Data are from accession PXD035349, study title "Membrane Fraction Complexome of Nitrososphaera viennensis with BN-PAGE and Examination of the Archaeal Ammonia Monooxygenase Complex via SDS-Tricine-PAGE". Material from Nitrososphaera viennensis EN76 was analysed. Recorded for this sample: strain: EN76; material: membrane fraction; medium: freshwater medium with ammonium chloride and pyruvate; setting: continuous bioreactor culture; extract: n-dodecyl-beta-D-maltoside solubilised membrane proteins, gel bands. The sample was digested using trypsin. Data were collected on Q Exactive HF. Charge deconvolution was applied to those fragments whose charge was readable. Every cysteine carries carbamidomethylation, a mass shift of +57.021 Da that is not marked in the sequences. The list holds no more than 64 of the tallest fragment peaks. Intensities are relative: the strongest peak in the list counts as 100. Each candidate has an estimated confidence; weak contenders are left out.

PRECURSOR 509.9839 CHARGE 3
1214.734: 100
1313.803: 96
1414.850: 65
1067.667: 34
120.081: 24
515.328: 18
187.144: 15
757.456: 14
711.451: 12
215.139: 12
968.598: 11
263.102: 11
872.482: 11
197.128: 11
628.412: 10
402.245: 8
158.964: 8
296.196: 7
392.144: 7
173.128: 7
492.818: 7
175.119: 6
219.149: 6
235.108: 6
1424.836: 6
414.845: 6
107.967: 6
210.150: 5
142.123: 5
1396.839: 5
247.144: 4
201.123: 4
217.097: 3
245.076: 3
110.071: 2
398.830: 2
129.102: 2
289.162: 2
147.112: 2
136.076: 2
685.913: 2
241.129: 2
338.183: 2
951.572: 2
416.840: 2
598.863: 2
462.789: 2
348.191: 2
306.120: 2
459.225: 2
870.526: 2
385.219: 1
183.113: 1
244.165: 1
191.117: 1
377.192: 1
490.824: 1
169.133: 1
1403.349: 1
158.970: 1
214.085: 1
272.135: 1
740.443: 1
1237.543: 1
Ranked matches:
1) ITVFVTRPGLVIGR	99%
Modifications: none; Elemental formula: C71H122N20O17; Calculated monoisotopic mass: 1526.9297 Da; Intensity explained: 71%; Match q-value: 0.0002; Source protein: Small ribosomal subunit protein uS3 (rps3p, A0A060HGH8); Position in protein: 44-57; Organism: Nitrososphaera viennensis; Precursor neutral mass: 1526.930 Da
Peak annotations:
m/z 175.119: y_1
m/z 711.451: y_7
m/z 968.598: y_9
m/z 1067.667: y_10
m/z 1214.734: y_11
m/z 1313.803: y_12
m/z 1414.850: y_13
m/z 215.139: b_2
m/z 951.572: y_9-NH3
m/z 598.863: y_11-H2O²⁺
m/z 1396.839: y_13-H2O
m/z 197.128: b_2-H2O
m/z 296.196: b_3-H2O
m/z 187.144: a_2
m/z 173.128: int(TV-CO)
m/z 183.113: int(TV-H2O)
m/z 201.123: int(TV)
m/z 219.149: int(VF-CO)
m/z 247.144: int(VF)
m/z 348.191: int(TVF)
m/z 120.081: imm. F